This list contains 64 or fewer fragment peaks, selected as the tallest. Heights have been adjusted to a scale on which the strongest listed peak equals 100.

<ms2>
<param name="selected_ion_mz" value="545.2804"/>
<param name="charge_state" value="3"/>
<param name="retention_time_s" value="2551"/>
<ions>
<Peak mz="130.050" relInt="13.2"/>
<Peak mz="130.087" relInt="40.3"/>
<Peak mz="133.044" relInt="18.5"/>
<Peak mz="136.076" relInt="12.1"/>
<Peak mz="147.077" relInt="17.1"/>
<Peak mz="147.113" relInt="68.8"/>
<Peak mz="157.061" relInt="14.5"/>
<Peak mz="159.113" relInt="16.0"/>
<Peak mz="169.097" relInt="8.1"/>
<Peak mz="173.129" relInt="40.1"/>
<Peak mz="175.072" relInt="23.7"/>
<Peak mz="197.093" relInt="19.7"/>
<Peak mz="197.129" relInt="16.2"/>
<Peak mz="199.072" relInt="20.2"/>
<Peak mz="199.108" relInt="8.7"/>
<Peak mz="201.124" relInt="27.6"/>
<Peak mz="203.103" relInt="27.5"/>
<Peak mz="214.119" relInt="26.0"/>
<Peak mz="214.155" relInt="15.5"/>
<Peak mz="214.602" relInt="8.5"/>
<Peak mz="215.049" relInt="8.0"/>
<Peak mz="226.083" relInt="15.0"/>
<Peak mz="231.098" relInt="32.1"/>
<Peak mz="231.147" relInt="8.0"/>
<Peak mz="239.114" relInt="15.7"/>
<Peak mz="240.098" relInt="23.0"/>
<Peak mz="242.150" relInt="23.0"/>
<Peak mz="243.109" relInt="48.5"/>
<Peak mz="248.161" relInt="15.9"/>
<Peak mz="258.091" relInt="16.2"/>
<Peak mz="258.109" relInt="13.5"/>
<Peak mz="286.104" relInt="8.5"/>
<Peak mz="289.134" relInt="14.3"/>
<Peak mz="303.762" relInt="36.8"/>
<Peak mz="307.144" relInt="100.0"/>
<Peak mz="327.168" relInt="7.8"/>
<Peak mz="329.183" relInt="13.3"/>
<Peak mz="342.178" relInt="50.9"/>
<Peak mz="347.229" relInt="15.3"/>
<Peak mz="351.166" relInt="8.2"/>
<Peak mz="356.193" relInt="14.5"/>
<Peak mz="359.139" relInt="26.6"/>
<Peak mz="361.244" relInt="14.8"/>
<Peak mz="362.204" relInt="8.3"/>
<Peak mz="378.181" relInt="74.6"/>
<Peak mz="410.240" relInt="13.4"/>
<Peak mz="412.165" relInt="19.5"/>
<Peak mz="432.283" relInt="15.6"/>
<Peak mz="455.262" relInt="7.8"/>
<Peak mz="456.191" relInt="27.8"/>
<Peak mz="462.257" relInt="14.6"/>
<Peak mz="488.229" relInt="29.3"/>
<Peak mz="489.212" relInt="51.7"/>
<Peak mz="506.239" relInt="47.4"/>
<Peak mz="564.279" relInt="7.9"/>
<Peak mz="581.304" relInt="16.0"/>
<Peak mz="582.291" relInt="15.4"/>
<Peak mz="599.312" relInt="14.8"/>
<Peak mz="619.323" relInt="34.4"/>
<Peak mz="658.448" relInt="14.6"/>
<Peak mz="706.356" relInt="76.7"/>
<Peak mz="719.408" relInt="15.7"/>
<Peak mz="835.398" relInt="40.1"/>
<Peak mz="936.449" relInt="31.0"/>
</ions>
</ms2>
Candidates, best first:
- VNQIGSVTESLQAC[+57.0215]K | 80%
- VNQIGSVTESIQAC[+57.0215]K | 20%
These differ only by I and L, which have the same mass.
Labelled peaks, taking the likeliest candidate: 147.113 (y1 +K); 307.144 (y2 +C[+57.0215]); 378.181 (y3 +A); 506.239 (y4 +Q); 619.323 (y5 +L); 706.356 (y6 +S); 835.398 (y7 +E); 936.449 (y8 +T); 214.119 (b2 +VN); 342.178 (b3 +Q); 455.262 (b4 +I); 599.312 (b6 +GS); 130.087 (y1-NH3); 289.134 (y2-H2O); 488.229 (y4-H2O); 489.212 (y4-NH3); 197.093 (b2-NH3); 581.304 (b6-H2O); 582.291 (b6-NH3); 173.129 (VT-CO internal); 201.124 (VT internal); 203.103 (TE-CO internal); 214.155 (QI-CO internal); 231.098 (TE internal); 242.150 (QI internal); 243.109 (NQ internal); 329.183 (SLQ internal); 356.193 (NQI internal); 133.044 (imm C(cam))

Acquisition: The sample was prepared from Equus caballus. The sample: material: dental pulp of cheek tooth; extract: guanidine hydrochloride extract. For digestion, trypsin was used. Recorded on Q Exactive HF.